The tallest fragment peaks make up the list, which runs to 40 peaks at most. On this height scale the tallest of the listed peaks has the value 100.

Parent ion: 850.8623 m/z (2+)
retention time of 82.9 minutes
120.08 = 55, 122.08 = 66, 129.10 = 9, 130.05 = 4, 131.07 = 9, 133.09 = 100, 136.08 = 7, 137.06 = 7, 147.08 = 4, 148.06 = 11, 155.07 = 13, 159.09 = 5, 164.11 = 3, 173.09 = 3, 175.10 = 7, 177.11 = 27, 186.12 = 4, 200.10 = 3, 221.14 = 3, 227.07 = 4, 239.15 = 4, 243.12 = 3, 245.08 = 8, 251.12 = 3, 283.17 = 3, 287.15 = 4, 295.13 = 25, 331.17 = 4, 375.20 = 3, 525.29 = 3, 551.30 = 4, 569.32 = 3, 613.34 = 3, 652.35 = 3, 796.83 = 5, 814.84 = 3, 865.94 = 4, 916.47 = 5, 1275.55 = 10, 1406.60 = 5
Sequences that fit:
#1 GKFAFTTEDYDMFE [good, 90%]
PTMs: none; Formula: C78H105N15O26S; Share of listed intensity explained: 29%; Protein: Transmembrane emp24 domain-containing protein 10 (TMED10, P49755); Taxon: Homo sapiens; Order not fixed by the main ion series: G1-K2, F3-F5, T7-D11
Interpreted peaks: F immonium 120.08, y(2) 295.13, y(1) 148.06, b(11) 1275.55, Y immonium 136.08, b(12) 1406.60, y(1)-H2O 130.05, b(5) 551.30, b(2) 186.12, b(6) 652.35

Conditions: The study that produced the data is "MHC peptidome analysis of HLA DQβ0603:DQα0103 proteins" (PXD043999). The sample material stems from Homo sapiens. Recorded for this sample: material: EBV-transformed B cell line, HLA-DQ peptidome. The peptides went into the measurement without being digested by a protease. MS2 spectra: HCD, acquired on Q Exactive.